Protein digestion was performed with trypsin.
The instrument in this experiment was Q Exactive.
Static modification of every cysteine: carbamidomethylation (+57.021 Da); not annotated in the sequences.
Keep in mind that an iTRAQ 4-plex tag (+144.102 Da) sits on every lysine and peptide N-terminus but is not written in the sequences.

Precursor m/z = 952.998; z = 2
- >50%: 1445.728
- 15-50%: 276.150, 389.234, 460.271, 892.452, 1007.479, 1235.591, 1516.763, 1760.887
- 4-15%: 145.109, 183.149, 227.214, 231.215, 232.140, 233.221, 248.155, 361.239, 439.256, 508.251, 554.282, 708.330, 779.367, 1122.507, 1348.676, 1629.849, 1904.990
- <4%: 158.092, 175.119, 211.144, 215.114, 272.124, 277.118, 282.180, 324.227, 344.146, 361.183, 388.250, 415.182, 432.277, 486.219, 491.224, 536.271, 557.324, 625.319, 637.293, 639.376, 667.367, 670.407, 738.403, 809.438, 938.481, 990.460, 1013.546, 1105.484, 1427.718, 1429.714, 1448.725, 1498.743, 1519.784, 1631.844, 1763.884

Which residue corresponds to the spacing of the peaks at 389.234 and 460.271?
For a gap of 71.037, the match is alanine (A), with residue mass 71.037.

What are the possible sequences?
* MIAPILDDIAAEFEGR: 0.99

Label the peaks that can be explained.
[(175.119, "y1"), (232.140, "y2"), (361.183, "y3"), (508.251, "y4"), (637.293, "y5"), (708.330, "y6"), (779.367, "y7"), (892.452, "y8"), (1007.479, "y9"), (1122.507, "y10"), (1235.591, "y11"), (1348.676, "y12"), (1445.728, "y13"), (1516.763, "y14"), (1629.849, "y15"), (276.150, "b1"), (389.234, "b2"), (460.271, "b3"), (557.324, "b4"), (670.407, "b5"), (1013.546, "b8"), (158.092, "y1-17"), (215.114, "y2-17"), (491.224, "y4-17"), (990.460, "y9-17"), (1105.484, "y10-17"), (1427.718, "y13-18"), (1498.743, "y14-18"), (248.155, "a1"), (361.239, "a2"), (432.277, "a3"), (1904.990, "precursor"), (183.149, "internal PI-28"), (211.144, "internal PI"), (272.124, "internal AAE"), (277.118, "internal EF"), (282.180, "internal IAP"), (324.227, "internal PIL"), (344.146, "internal LDD"), (415.182, "internal DDIA"), (439.256, "internal PILD"), (554.282, "internal PILDD"), (667.367, "internal PILDDI"), (145.109, "intact tag")]

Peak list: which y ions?
y1, y2, y3, y4, y5, y6, y7, y8, y9, y10, y11, y12, y13, y14 and y15.

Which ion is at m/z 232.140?
Ion y2 is the peak at m/z 232.140: the last 2 residues (GR), charge 1+.

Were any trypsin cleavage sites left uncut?
The peptide contains none.